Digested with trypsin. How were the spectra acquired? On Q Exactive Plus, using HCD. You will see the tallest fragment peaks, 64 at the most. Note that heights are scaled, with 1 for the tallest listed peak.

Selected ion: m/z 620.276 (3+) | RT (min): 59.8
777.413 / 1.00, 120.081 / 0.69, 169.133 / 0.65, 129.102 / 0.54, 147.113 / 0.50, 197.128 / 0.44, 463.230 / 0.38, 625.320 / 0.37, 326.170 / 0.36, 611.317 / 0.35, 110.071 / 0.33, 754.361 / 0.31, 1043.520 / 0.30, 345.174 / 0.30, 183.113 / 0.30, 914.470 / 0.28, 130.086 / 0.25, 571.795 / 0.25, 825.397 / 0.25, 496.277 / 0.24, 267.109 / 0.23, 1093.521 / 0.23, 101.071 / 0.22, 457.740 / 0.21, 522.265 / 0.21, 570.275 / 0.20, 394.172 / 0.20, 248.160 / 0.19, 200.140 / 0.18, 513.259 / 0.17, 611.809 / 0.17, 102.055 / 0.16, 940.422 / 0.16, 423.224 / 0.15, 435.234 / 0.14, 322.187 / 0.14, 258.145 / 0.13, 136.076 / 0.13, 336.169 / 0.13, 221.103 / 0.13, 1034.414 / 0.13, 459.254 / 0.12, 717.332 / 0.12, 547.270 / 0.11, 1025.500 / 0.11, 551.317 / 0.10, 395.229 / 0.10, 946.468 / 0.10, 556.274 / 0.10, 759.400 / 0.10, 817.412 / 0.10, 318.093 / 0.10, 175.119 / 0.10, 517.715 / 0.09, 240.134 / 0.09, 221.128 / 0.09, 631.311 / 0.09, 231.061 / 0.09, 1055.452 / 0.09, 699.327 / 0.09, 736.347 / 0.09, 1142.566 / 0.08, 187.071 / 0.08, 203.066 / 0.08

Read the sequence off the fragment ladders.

With a charge of 3+, the precursor at m/z 620.276 amounts to 1857.806 Da as a neutral molecule.

In the y series, reading runs from the C-terminus and begins at water plus a proton (19.018):
y1 147.113: +128.095 = K
y2 248.160: +101.047 = T
y3 395.229: +147.069 = F
y4 496.277: +101.048 = T
y5 625.320: +129.043 = E
y6 754.361: +129.041 = E
y7 825.397: +71.036 = A
y8 940.422: +115.025 = D
y9 1055.452: +115.030 = D
Beyond the last y ion, up to the whole peptide (MH+): 803.36 = a gap of unknown composition

We read the b series from the N-terminus, starting from a proton (1.007):
b ion 322.187: +321.180 = a gap of unknown composition
b ion 570.275: +248.088 = perhaps M(+15.99) + T (order unknown)
b ion 717.332: +147.057 = F
b ion 1034.414: +317.082 = a gap of unknown composition

Given the precursor mass, the b ion at 717.332 and the y ion at 1055.452 break bonds that are 87.04 apart: S

So far the sequence reads <gap 321.180><gap 248.088>FSDDAEETFTK, with masses in place of the unread parts.

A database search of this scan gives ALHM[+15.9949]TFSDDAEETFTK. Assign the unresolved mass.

ALH accounts for the 321.180 gap (calc. 321.180).
M[+15.9949]T accounts for the 248.088 gap (calc. 248.083).
The peptide's calculated mass is 1857.809 Da.

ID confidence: confident, 99%
Peak annotations:
imm(E) 102.055
imm(H) 110.071
imm(F) 120.081
y1-H2O 129.102
y1-NH3 130.086
y1 147.113
y2 248.160
SDD internal 318.093
b3 322.187
y3 395.229
y4 496.277
b9(2+) 517.715
b5 570.275
y5 625.320
b6-H2O 699.327
b6 717.332
y6-H2O 736.347
y6 754.361
y7 825.397
y8 940.422
b9 1034.414
y9 1055.452